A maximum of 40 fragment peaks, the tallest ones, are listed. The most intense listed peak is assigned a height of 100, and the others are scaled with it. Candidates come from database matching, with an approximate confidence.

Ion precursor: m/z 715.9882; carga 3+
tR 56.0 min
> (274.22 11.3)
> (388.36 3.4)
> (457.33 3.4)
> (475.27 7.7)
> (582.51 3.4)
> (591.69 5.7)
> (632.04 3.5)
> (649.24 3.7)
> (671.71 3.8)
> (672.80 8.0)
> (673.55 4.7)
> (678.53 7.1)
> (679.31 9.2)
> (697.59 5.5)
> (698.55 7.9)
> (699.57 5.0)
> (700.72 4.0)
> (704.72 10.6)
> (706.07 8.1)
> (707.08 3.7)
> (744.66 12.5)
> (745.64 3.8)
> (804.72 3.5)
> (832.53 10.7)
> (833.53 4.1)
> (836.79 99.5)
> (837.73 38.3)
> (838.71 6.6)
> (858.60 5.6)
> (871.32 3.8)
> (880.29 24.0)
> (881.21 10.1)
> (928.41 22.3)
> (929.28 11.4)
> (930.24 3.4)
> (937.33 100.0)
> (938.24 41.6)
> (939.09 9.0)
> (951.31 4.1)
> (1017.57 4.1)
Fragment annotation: 832.53 -> y7; 1017.57 -> y9 +GK; 632.04 -> y11^2+ +MN; 744.66 -> y13^2+ +PQ; 836.79 -> y15^2+ +PS; 880.29 -> y16^2+ +S; 937.33 -> y17^2+ +N; 274.22 -> b2 +LC(+57.02); 388.36 -> b3 +N; 475.27 -> b4 +S; 457.33 -> b4-H2O; 928.41 -> y17-H2O^2+ or y17-NH3^2+; 833.53 -> y7 isotope
Top hit: LC(+57.02)NSPSPQMNGKPC(+57.02)EGE(+14.02)AR (confidence 0.40); else LC(+57.02)NSPSPQMNGKPC(+57.02)E(+14.02)GEAR (confidence 0.40)
The peaks do not settle the modification site.
Neutral mass: 2144.943 Da

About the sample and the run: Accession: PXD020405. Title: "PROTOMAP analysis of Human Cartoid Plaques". This sample is of Homo sapiens origin. Conditions of this sample: material: carotid atherosclerotic plaque tissue; clinical group: carotid atherosclerosis; method: SDS-PAGE in-gel tryptic digest, label-free LC-MS/MS; fraction: gel band 3. For digestion, trypsin was used. The data were collected using CID fragmentation. Expect fragment mass errors of up to 0.5 m/z.